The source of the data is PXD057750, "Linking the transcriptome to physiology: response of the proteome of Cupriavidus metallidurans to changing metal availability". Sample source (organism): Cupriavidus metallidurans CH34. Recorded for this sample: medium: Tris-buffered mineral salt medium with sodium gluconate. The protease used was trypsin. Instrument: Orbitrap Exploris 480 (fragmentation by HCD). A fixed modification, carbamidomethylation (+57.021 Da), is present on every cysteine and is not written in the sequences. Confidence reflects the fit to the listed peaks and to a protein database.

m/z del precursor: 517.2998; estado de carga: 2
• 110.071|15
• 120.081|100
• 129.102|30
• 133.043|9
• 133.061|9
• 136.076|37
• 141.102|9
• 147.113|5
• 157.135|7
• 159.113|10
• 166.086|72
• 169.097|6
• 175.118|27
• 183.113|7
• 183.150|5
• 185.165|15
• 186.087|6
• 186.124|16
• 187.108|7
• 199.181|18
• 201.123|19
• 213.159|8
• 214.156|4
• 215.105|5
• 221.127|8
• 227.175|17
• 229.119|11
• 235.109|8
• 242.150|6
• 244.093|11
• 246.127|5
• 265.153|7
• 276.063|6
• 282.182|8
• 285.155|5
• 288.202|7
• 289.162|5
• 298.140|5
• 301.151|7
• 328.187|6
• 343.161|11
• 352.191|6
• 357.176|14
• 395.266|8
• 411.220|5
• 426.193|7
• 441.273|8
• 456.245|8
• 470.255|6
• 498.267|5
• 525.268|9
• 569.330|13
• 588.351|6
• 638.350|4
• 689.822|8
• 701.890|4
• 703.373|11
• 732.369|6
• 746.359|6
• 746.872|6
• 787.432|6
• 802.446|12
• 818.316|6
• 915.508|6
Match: ILVDQLSVF (confident)
Chemical formula: C49H80N10O14
Calculated mass: 1032.5855 Da
Precursor error: -0.5 ppm
Share of listed intensity explained: 37%
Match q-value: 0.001
Taxon: Cupriavidus metallidurans
Neutral mass: 1032.585 Da
Specificity: one end was not made by the enzyme
Residues whose order the peaks leave open: V3-D4
Fragment matches: 166.09 y(1); 265.15 y(2); 352.19 y(3); 227.18 b(2); 441.27 b(4); 569.33 b(5); 199.18 a(2); 328.19 internal-LVD; 343.16 internal-VDQ; 357.18 internal-DQL; 456.25 internal-LVDQ; 120.08 immonium F